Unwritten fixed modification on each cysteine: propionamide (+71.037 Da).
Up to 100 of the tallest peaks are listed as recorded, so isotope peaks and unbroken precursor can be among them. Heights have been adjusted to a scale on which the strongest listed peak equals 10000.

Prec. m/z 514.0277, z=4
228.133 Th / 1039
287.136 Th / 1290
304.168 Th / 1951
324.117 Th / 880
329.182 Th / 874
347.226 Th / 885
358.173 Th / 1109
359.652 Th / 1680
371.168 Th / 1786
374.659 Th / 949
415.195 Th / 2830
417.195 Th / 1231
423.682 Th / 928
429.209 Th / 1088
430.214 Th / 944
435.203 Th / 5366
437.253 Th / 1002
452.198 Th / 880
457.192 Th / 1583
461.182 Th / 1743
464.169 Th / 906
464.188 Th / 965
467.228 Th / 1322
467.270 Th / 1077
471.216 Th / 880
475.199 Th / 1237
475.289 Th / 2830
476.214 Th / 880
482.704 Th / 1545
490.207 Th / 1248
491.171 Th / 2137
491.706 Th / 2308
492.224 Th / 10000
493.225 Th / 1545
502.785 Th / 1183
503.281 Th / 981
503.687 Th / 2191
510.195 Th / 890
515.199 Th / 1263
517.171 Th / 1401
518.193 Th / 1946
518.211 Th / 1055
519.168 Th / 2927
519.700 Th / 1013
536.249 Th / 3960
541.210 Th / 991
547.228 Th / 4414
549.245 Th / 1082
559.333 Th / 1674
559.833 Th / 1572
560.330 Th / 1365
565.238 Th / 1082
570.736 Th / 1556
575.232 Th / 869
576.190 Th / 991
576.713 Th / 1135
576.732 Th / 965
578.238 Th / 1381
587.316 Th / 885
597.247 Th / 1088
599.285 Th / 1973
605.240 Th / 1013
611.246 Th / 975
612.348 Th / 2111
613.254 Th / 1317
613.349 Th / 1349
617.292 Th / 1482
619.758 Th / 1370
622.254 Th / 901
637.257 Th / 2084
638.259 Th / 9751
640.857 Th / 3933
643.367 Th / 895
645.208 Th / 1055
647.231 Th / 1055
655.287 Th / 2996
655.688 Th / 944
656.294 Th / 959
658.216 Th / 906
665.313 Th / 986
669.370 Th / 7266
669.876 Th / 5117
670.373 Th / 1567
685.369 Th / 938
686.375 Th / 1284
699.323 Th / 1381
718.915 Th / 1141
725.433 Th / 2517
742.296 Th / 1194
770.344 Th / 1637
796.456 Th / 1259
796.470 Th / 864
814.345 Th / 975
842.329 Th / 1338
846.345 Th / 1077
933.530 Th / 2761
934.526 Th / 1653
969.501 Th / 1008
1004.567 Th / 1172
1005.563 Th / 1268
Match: AGVTSSNVGYLAHAIHQVTK, 99%
Modified residues: none; Elemental formula: C90H145N27O28; Error: +3.1 ppm; Backbone bonds with an ion: 13 of 19; Protein's organism: Homo sapiens; Observed mass: 2052.082 Da; Specificity: one end was not made by the enzyme
Peak annotations:
| m/z | ion |
|---|---|
| 347.226 | y3 |
| 475.289 | y4 |
| 612.348 | y5 |
| 725.433 | y6 |
| 796.470 | y7 |
| 933.530 | y8 |
| 467.270 | y8^2 |
| 1004.567 | y9 |
| 502.785 | y9^2 |
| 559.333 | y10^2 |
| 640.857 | y11^2 |
| 669.370 | y12^2 |
| 718.915 | y13^2 |
| 228.133 | b3 |
| 329.182 | b4 |
| 617.292 | b7 |
| 599.285 | b7-H2O |
| 699.323 | b8-NH3 |
| 358.173 | internal-SNVG |
| 559.833 | y10^2 isotope |
| 560.330 | y10^2 2nd isotope |
| 613.349 | y5 isotope |
| 669.876 | y12^2 isotope |
| 670.373 | y12^2 2nd isotope |
| 934.526 | y8 isotope |
| 1005.563 | y9 isotope |

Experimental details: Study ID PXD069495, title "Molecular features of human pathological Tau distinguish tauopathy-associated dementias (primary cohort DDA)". Sample organism: Homo sapiens. Conditions of this sample: material: cerebral cortex; clinical group: Alzheimer disease; extract: sarkosyl-insoluble fraction. Protease: trypsin. The measurements were made on timsTOF Pro.